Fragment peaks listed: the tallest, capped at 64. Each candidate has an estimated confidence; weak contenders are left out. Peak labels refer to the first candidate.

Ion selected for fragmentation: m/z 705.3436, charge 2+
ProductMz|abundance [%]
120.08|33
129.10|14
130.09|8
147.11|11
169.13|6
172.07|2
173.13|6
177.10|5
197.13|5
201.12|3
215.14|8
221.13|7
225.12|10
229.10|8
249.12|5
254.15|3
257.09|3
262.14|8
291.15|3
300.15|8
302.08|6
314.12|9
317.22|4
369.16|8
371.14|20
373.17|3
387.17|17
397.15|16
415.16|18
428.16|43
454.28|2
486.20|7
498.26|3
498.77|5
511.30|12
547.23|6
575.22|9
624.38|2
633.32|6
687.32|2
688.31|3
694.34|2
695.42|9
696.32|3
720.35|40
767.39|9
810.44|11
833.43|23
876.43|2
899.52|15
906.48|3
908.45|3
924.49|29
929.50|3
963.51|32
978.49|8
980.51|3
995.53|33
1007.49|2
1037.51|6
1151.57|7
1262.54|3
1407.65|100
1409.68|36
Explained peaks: 129.10 [y1-H2O], 130.09 [y1-NH3], 147.11 [y1], 300.15 [DAL internal], 302.08 [b3], 317.22 [y3], 387.17 [a4], 397.15 [b4-H2O], 415.16 [b4], 454.28 [y4], 486.20 [b5], 498.26 [y10²⁺], 511.30 [y5], 547.23 [b11²⁺], 624.38 [y6], 695.42 [y7], 810.44 [y8], 906.48 [y9-H2O], 924.49 [y9], 978.49 [y10-NH3], 995.53 [y10], 1409.68 [prec]
Sequence: C(+39.99)ASIANDALGHGLK (favoured)
Measured neutral mass: 1408.673 Da

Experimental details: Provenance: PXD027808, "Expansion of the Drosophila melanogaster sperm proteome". Biological source: Drosophila melanogaster. Protease for the digest: trypsin. Spectra were acquired on Q Exactive.